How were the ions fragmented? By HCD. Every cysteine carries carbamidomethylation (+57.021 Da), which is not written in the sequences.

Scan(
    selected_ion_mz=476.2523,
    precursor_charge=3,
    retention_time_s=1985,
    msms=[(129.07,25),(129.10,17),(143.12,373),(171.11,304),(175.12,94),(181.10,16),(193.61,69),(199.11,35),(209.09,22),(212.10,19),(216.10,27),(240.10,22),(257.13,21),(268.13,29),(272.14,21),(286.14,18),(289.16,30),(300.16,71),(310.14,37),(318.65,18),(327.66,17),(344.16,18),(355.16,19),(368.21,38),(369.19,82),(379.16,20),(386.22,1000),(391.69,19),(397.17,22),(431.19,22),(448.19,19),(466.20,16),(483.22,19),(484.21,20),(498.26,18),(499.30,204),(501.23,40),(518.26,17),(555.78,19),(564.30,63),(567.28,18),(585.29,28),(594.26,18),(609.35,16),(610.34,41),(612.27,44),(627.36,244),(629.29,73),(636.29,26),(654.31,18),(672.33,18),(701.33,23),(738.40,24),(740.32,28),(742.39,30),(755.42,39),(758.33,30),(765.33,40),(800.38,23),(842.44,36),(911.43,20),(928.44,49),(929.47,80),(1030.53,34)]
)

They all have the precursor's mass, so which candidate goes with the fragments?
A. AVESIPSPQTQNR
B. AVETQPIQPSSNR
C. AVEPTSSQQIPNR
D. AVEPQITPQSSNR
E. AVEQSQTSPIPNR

Candidate C.

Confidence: secure, 99%
Identified fragments:
mz,ion
175.12,y1
289.16,y2
386.22,y3
193.61,y3(2+)
499.30,y4
627.36,y5
755.42,y6
1030.53,y9
564.30,y10(2+)
171.11,b2
300.16,b3
498.26,b5
585.29,b6
672.33,b7
800.38,b8
928.44,b9
272.14,y2-NH3
368.21,y3-H2O
369.19,y3-NH3
610.34,y5-NH3
738.40,y6-NH3
555.78,y10-NH3(2+)
567.28,b6-H2O
654.31,b7-H2O
143.12,a2
181.10,int. PT-H2O
199.11,int. PT
212.10,int. PN
216.10,int. SQ
257.13,int. QQ
268.13,int. PTS-H2O
286.14,int. PTS
344.16,int. SQQ
431.19,int. SSQQ
501.23,int. PTSSQ
629.29,int. PTSSQQ